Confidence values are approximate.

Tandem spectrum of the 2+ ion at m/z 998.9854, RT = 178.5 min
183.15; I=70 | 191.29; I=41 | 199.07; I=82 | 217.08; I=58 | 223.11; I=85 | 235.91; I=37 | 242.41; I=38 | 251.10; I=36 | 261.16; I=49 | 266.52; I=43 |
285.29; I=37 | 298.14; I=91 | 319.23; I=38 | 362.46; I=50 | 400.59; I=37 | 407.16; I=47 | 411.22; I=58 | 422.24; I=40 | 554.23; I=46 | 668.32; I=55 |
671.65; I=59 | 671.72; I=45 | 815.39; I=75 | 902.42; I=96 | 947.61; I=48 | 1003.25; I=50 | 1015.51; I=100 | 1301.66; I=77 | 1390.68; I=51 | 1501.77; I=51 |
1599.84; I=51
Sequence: ESVFGSDFILSFEQYTK (90%)
Modifications: none
Calculated monoisotopic mass: 1995.9466 Da
Precursor mass error: +4.8 ppm
Explained intensity: 41%
Backbone bonds with an ion: 7 of 16
Protein match: HD/PDEase domain-containing protein (CT1906, Q8KB83)
Protein positions: 427-443
Organism: Chlorobaculum tepidum
Order not shown by the fragments: E1-S2, V3-S6, D7-I9, E13-Q14, Y15-K17
Assignments: 199.07 is b2-H2O, 217.08 is b2, 298.14 is b3-H2O, 407.16 is internal FGSD, 411.22 is y3, 668.32 is y5, 815.39 is y6, 902.42 is y7, 1015.51 is y8, 1390.68 is y11

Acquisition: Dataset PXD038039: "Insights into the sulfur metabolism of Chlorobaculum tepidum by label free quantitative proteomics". Organism(s): Chlorobaculum tepidum TLS. Experimental condition: material: whole cell lysate; time: 40 hours post incubation. The enzyme used for digestion was trypsin. Peptides were fragmented with HCD.